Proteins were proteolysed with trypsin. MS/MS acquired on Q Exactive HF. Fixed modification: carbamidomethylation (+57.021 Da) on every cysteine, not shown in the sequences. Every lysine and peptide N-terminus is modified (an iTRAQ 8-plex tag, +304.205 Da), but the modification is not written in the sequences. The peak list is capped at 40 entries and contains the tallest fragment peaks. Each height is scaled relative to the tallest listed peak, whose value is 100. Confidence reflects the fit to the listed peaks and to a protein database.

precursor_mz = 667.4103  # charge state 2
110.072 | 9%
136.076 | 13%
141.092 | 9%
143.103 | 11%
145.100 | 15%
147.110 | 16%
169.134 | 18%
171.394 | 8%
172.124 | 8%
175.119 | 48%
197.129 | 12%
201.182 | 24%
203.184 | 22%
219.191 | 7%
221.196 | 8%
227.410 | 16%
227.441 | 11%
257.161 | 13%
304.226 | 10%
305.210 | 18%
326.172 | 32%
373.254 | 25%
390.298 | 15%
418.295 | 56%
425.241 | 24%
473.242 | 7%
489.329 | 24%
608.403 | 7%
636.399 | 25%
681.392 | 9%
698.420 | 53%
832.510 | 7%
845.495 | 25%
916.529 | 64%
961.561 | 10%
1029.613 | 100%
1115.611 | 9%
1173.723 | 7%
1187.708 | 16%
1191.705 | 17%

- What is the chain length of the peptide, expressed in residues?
  The peptide is 9 residues long.

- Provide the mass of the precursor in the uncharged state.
  1332.806 Da, where the mass equals 2 times (m/z − 1.00728).

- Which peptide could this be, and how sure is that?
  LAFPVEVVR (secure, 99%)

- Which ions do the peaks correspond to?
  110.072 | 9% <?>
136.076 | 13% <?>
141.092 | 9% <?>
143.103 | 11% <?>
145.100 | 15% <?>
147.110 | 16% <?>
169.134 | 18% <PV-CO internal>
171.394 | 8% <?>
172.124 | 8% <?>
175.119 | 48% <y1>
197.129 | 12% <PV internal>
201.182 | 24% <?>
203.184 | 22% <?>
219.191 | 7% <?>
221.196 | 8% <?>
227.410 | 16% <?>
227.441 | 11% <?>
257.161 | 13% <y2-NH3>
304.226 | 10% <?>
305.210 | 18% <intact tag>
326.172 | 32% <PVE internal>
373.254 | 25% <y3>
390.298 | 15% <a1>
418.295 | 56% <b1>
425.241 | 24% <PVEV internal>
473.242 | 7% <?>
489.329 | 24% <b2>
608.403 | 7% <a3>
636.399 | 25% <b3>
681.392 | 9% <y6-NH3>
698.420 | 53% <y6>
832.510 | 7% <b5>
845.495 | 25% <y7>
916.529 | 64% <y8>
961.561 | 10% <b6>
1029.613 | 100% <?>
1115.611 | 9% <?>
1173.723 | 7% <?>
1187.708 | 16% <?>
1191.705 | 17% <?>

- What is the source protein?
  Intraflagellar transport protein 172 homolog (IFT172, A0A452EGQ1), residues 847 to 855; it is shared, with other genes numbering 1.

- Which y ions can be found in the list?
  y1, y3, y6, y7 and y8.